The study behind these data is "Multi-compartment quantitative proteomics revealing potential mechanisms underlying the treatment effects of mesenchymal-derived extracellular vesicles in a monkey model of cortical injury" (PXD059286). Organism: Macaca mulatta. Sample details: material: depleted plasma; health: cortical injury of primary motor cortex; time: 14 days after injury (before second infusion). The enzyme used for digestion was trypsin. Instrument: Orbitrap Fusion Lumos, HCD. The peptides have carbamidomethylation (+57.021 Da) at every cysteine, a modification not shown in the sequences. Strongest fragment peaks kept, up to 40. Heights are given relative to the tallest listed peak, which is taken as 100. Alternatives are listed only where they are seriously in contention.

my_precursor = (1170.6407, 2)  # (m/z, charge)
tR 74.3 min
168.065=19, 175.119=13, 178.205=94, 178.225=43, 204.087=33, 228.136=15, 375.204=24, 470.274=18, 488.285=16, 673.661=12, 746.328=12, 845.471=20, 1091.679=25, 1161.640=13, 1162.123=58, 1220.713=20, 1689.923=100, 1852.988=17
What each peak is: y1 = 175.119 | y9 = 1091.679 | y10 = 1220.713 | y14 = 1689.923 | y14^2 = 845.471 | y15 = 1852.988 | b2 = 228.136 | b3 = 375.204 | b4 = 488.285 | b4-18 = 470.274 | p-18^2 = 1161.640 | p-17^2 = 1162.123
Proposed sequence: QVFLYPEKDEPTHILNIKR
Estimated probability: 0.90
Theoretical neutral mass: 2339.2638 Da; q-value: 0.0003; Residues the ladder does not order: Q1-V2, P6-D9, P11-K18